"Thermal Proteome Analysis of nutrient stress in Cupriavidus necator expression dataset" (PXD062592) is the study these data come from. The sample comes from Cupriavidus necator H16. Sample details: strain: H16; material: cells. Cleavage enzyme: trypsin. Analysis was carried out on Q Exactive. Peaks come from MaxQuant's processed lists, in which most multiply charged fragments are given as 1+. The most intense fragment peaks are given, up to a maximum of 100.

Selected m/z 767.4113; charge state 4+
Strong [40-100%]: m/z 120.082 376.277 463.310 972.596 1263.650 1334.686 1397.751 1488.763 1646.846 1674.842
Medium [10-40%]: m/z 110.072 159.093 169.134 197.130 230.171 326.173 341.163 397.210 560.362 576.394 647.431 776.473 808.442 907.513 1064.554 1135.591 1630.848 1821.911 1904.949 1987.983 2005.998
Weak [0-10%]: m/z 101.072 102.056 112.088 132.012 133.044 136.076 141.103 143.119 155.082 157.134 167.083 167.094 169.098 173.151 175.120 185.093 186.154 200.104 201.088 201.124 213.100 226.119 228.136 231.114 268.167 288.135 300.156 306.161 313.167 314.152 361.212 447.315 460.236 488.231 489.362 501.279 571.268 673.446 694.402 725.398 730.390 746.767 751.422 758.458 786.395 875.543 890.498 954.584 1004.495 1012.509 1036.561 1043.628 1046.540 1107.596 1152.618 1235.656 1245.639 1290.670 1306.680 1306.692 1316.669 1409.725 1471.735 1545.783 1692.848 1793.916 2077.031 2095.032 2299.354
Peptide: [TMT6plex]-MLGH[Carbamidomethyl]TTHAQAPGWFTTAPVEAISK[TMT6plex] (confidence 70%)
Ion assignments: 1334.686 b10 | 463.310 y2 | 1646.846 a13 | 1488.763 b12 | 1674.842 b13 | 1263.650 b9 | 972.596 y7 | 120.082 F immonium | 376.277 y1 | 169.134 internal-PV-28 | 576.394 y3 | 159.093 W immonium | 230.171 tag ion | 776.473 y5 | 1821.911 b14 | 647.431 y4 | 197.130 internal-PV | 1135.591 b8 | 326.173 internal-PVE | 397.210 internal-APVE | 1064.554 b7 | 1904.949 b15-18 | 2005.998 b16-18 | 808.442 b5-18 | 110.072 H immonium | 341.163 internal-PGW | 1036.561 a7 | 2077.031 b17-18 | 1306.692 a10 | 1235.656 a9 | 1316.669 b10-18 | 875.543 y6 | 1793.916 a14 | 169.098 internal-AP | 101.072 Q immonium | 1471.735 b12-17 | 155.082 internal-PG | 1046.540 b7-18 | 361.212 b1 | 201.088 internal-EA | 758.458 y5-18 | 1043.628 y8 | 141.103 internal-AP-28 | 1012.509 b16(2+) | 488.231 internal-PGWF | 954.584 y7-18 | 226.119 internal-APG | 268.167 internal-APV | 2095.032 b17 | 1107.596 a8 | 201.124 internal-IS | 300.156 internal-VEA | 200.104 internal-AQ | 725.398 b4 | 102.056 E immonium | 1245.639 b9-18